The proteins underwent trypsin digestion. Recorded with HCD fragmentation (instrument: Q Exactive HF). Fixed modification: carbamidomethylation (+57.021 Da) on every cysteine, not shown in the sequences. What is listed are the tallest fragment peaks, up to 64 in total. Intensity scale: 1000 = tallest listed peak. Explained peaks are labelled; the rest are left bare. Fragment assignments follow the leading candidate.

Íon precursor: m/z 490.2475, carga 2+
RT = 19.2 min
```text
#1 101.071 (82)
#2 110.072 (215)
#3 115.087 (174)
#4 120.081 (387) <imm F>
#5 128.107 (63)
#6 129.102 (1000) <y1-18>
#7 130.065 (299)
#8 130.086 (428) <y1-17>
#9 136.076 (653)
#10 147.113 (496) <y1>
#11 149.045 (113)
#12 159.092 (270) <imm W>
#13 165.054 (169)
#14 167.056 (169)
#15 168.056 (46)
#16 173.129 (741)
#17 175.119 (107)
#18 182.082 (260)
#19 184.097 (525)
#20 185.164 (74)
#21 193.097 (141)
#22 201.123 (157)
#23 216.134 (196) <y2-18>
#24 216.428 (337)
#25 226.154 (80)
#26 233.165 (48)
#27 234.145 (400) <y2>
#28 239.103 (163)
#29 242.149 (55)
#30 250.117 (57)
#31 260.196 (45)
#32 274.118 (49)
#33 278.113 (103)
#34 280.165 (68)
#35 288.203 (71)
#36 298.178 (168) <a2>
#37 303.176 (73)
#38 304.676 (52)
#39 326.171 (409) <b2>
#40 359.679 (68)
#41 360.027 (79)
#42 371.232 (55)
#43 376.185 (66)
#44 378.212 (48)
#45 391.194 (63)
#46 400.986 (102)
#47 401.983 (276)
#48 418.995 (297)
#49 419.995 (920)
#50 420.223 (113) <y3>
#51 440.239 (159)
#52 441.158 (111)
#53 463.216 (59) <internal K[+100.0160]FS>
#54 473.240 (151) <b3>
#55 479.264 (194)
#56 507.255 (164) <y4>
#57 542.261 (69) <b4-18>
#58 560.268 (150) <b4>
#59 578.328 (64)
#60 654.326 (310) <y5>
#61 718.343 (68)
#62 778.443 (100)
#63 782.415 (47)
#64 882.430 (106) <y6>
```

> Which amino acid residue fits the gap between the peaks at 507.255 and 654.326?
A gap of 147.071 fits phenylalanine (F), residue mass 147.068.

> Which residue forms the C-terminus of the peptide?
Lysine, written K.

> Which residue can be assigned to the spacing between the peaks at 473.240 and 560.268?
The spacing comes out at 87.028. That corresponds to serine (S), residue mass 87.032.

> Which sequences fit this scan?
1) PK[+100.0160]FSWSK	good, 90%

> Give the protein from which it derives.
Contactin-1 (Cntn1, P12960), residues 444 to 450.

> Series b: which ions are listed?
b2, b3 and b4.

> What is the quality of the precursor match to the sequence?
The computed m/z is 490.2478; the error is therefore -0.6 ppm.